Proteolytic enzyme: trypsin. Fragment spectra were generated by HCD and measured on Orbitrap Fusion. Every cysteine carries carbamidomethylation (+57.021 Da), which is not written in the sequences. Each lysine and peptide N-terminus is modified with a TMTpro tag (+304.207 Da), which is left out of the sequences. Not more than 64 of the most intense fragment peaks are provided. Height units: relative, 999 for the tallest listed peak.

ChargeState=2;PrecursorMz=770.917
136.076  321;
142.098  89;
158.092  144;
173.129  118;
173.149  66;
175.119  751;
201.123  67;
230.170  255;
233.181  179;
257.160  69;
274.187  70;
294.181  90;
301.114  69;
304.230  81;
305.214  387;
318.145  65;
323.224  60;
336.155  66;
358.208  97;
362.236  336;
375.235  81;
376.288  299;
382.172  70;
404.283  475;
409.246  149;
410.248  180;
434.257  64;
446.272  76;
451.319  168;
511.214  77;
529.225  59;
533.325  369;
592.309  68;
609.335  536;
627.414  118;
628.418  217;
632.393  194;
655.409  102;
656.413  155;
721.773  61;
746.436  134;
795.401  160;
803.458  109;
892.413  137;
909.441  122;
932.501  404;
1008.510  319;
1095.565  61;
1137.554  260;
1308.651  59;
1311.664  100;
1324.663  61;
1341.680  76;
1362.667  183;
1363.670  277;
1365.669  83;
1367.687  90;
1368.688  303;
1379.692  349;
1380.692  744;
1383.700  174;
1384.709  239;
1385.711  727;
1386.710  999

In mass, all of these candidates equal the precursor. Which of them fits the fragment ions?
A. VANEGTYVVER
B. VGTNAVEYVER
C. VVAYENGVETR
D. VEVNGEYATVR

D - VEVNGEYATVR. Matched b and y ions: 3 for A, 3 for B, 3 for C and 16 for D.

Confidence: firm, 99%
Peaks accounted for:
y1 175.119
y2 274.187
y3 375.235
y4 446.272
y5 609.335
y7 795.401
y8 909.441
y9 1008.510
y10 1137.554
b1 404.283
b2 533.325
b3 632.393
b4 746.436
b5 803.458
b6 932.501
b7 1095.565
y1-NH3 158.092
y2-NH3 257.160
y3-NH3 358.208
y5-NH3 592.309
y8-NH3 892.413
a1 376.288
int(TV-CO) 173.129
int(TV) 201.123
int(NGE) 301.114
int(YAT-H2O) 318.145
int(YAT) 336.155
Y immonium 136.076
cleaved tag 305.214